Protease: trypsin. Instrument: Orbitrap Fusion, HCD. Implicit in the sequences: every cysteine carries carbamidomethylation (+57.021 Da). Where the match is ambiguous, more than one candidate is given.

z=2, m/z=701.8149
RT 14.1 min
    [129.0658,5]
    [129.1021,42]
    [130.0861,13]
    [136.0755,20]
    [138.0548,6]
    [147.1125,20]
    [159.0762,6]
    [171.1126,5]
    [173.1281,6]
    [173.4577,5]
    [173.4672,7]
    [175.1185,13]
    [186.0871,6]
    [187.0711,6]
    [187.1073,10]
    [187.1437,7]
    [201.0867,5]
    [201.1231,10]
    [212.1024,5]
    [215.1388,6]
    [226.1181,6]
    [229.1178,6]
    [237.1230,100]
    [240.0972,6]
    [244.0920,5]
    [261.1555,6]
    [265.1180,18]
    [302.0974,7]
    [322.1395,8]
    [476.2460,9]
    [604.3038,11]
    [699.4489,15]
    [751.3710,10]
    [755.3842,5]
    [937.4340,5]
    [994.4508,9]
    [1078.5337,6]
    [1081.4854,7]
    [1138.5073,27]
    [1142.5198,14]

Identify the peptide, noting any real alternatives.
TYGSGGEFGATNNK (99%)

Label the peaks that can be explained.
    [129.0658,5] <internal-GA>
    [129.1021,42] <y1-H2O>
    [130.0861,13] <y1-NH3>
    [136.0755,20] <imm Y>
    [138.0548,6] <unassigned>
    [147.1125,20] <y1>
    [159.0762,6] <internal-GE-CO>
    [171.1126,5] <unassigned>
    [173.1281,6] <unassigned>
    [173.4577,5] <unassigned>
    [173.4672,7] <unassigned>
    [175.1185,13] <unassigned>
    [186.0871,6] <unassigned>
    [187.0711,6] <internal-GE>
    [187.1073,10] <unassigned>
    [187.1437,7] <unassigned>
    [201.0867,5] <unassigned>
    [201.1231,10] <unassigned>
    [212.1024,5] <unassigned>
    [215.1388,6] <unassigned>
    [226.1181,6] <unassigned>
    [229.1178,6] <unassigned>
    [237.1230,100] <a2>
    [240.0972,6] <unassigned>
    [244.0920,5] <internal-GGE>
    [261.1555,6] <y2>
    [265.1180,18] <b2>
    [302.0974,7] <unassigned>
    [322.1395,8] <b3>
    [476.2460,9] <y4>
    [604.3038,11] <y6>
    [699.4489,15] <unassigned>
    [751.3710,10] <y7>
    [755.3842,5] <unassigned>
    [937.4340,5] <y9>
    [994.4508,9] <y10>
    [1078.5337,6] <unassigned>
    [1081.4854,7] <y11>
    [1138.5073,27] <y12>
    [1142.5198,14] <unassigned>

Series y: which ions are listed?
y1, y2, y4, y6, y7, y9, y10, y11 and y12.

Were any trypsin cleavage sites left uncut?
It has none.